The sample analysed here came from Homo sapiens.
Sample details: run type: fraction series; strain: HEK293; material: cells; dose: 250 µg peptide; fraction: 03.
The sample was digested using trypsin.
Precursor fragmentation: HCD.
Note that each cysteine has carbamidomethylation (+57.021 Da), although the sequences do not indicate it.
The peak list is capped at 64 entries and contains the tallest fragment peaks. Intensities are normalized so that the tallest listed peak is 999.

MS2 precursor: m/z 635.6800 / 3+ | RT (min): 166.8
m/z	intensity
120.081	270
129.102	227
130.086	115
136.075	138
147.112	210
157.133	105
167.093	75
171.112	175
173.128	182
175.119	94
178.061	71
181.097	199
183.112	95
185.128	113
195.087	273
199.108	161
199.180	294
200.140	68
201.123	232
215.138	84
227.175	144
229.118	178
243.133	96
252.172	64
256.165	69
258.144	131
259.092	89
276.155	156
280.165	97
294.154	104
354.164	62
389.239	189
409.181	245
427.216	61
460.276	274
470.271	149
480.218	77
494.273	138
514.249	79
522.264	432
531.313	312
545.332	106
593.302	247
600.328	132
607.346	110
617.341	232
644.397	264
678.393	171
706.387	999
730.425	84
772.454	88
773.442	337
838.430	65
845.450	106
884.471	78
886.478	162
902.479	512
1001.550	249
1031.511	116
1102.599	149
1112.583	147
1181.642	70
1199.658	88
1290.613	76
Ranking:
* GHVDILAPTVQ[Deamidated]ELAALEK (confidence 99%)
Calculated mass: 1904.0255 Da | Precursor error: -3.8 ppm | Matched intensity: 79% | Taxon: Homo sapiens | Stretches of unproven order: G1-H2, L6-A7
Annotated peaks: {"706.387": "b7", "902.479": "y8", "522.264": "b5", "773.442": "y7", "531.313": "y5", "199.180": "int. IL-CO", "460.276": "y4", "195.087": "b2", "644.397": "y6", "1001.550": "y9", "409.181": "b4", "617.341": "b6-H2O", "201.123": "int. TV", "129.102": "y1-H2O", "147.112": "y1", "181.097": "int. PT-H2O", "389.239": "y3", "173.128": "int. TV-CO", "229.118": "int. DI", "171.112": "int. PT-CO", "678.393": "a7", "886.478": "b9-H2O", "199.108": "int. PT", "276.155": "y2", "1102.599": "y10", "227.175": "int. IL", "494.273": "a5", "600.328": "y11++", "258.144": "y2-H2O", "130.086": "y1-NH3", "185.128": "int. LA", "157.133": "int. LA-CO", "294.154": "b3", "243.133": "int. EL", "183.112": "int. TV-H2O", "259.092": "int. Q[Deamidated]E", "1199.658": "y11", "215.138": "int. EL-CO", "884.471": "y8-H2O", "167.093": "a2", "1181.642": "y11-H2O", "256.165": "int. LAA", "427.216": "int. PTVQ[Deamidated]"}